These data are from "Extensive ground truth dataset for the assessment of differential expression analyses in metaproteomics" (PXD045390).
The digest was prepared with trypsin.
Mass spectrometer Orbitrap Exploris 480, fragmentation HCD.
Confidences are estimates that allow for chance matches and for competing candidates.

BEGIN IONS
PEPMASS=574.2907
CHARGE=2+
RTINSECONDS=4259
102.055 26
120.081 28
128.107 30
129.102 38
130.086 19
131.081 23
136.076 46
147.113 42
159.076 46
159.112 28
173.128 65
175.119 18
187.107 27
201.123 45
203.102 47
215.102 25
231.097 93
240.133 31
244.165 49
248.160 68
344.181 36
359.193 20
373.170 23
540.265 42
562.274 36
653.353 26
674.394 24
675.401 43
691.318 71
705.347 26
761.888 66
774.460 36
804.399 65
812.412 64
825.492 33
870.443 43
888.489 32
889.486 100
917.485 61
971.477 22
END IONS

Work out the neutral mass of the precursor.
That works out to 1146.567 Da: (m/z − 1.00728) × 2.

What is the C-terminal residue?
Arginine, written R.

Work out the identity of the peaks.
175.119 y1, 562.274 y5, 691.318 y6, 804.399 y7, 917.485 y8, 231.097 b2, 344.181 b3, 203.102 a2, 102.055 imm(E)

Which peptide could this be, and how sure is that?
- TELLEC[+57.0215]VAGR	99%

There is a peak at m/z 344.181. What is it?
The ion b3 gives the peak at m/z 344.181; it corresponds to the first 3 residues (TEL), charge 1+.

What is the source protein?
ATP binding component of erythritol ABC transporter (eryE, Q1M4Q7, Rhizobium johnstonii), residues 310 to 319; number of other genes with the same peptide: 4.